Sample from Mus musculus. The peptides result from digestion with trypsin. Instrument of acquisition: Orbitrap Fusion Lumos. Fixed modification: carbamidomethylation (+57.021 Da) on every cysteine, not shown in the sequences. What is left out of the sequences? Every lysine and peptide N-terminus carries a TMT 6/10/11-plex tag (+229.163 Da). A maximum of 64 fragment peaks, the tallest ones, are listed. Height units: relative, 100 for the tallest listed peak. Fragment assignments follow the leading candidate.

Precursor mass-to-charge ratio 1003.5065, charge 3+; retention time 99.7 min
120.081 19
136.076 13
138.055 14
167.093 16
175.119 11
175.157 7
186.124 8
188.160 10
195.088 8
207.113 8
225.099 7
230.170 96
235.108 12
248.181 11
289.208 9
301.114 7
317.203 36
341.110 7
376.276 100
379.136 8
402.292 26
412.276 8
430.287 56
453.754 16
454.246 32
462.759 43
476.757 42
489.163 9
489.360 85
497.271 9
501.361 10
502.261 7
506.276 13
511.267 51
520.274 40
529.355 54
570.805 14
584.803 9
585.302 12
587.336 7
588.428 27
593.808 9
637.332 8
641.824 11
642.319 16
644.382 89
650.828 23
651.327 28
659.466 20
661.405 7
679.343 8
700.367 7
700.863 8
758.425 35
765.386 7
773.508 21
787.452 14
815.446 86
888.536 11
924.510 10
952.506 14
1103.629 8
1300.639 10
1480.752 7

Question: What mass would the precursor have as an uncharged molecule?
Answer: 3007.498 Da [(m/z − 1.00728) × 3].

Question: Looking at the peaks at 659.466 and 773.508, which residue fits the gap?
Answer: Measured gap 114.042 versus residue mass 114.043: a match to asparagine (N).

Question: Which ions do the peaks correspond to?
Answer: 120.08 (immonium F) | 167.09 (internal-GH-CO) | 195.09 (internal-GH) | 207.11 (internal-SF-CO) | 225.10 (internal-HS) | 230.17 (whole tag) | 235.11 (internal-SF) | 289.21 (a1) | 301.11 (internal-DNA) | 317.20 (b1) | 376.28 (y1) | 402.29 (a2) | 412.28 (b2-H2O) | 430.29 (b2) | 476.76 (b7^2) | 489.36 (y2) | 501.36 (a3) | 511.27 (b8-H2O^2) | 520.27 (b8^2) | 529.36 (b3) | 584.80 (b9-H2O^2) | 585.30 (b9-H2O^2 13C) | 588.43 (y3) | 593.81 (b9^2) | 641.82 (b10-H2O^2) | 642.32 (b10-NH3^2) | 644.38 (b4) | 650.83 (b10^2) | 651.33 (b10^2 13C) | 659.47 (y4) | 700.37 (b11^2) | 700.86 (b11^2 13C) | 758.43 (b5) | 773.51 (y5) | 787.45 (a6) | 815.45 (b6) | 888.54 (y6) | 924.51 (a7) | 952.51 (b7) | 1103.63 (y8) | 1300.64 (b10) | 1480.75 (y11)

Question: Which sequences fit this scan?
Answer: SIVN(deam)NGHSFNVEFDDSQDNAVLK
Chance of being right: 90%
Alternatives: SIVNN(deam)GHSFNVEFDDSQDNAVLK (confidence 5%)

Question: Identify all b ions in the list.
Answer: b1, b2, b3, b4, b5, b6, b7, b8, b9, b10 and b11.